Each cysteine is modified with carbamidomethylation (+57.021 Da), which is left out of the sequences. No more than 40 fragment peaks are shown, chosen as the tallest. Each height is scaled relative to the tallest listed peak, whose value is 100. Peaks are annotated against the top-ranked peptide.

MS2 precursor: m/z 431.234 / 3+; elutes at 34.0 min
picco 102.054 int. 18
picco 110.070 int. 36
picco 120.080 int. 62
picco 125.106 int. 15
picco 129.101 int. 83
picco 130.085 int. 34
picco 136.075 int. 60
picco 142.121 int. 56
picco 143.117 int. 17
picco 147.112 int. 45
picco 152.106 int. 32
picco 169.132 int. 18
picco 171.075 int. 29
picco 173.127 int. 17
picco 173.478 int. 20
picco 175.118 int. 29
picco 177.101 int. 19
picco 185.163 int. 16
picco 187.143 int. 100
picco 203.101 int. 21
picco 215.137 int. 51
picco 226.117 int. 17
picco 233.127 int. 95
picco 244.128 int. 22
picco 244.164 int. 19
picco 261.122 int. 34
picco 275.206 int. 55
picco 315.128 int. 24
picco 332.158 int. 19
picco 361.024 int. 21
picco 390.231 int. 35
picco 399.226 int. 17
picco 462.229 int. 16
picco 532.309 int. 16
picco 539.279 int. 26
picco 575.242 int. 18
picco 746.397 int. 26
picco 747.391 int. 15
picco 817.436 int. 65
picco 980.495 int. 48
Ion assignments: y1 147.112; y2 275.206; y3 390.231; y6 746.397; y7 817.436; y8 980.495; y9^2 539.279; b2 215.137; y1-H2O 129.101; y1-NH3 130.085; a2 187.143; int(ANE) 315.128; int(PYA) 332.158; int(PYANE) 575.242; E immonium 102.054; Y immonium 136.075
Peptide call: LTPYANEIDKK (secure, 99%)
Elemental formula: C58H94N14O19; Calculated mass: 1290.6820 Da; Explained intensity: 52%; Bond coverage: 7 of 10; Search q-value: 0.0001; Observed mass: 1290.680 Da; Order taken from the database: L1-T2, N6-I8

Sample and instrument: The sample was prepared from Labeo rohita. Sample details: material: intestine tissue; treatment: vehicle (PBS injection); time: 48 hours post infection. The digest was prepared with trypsin. Fragment spectra were generated by HCD and measured on Orbitrap Fusion.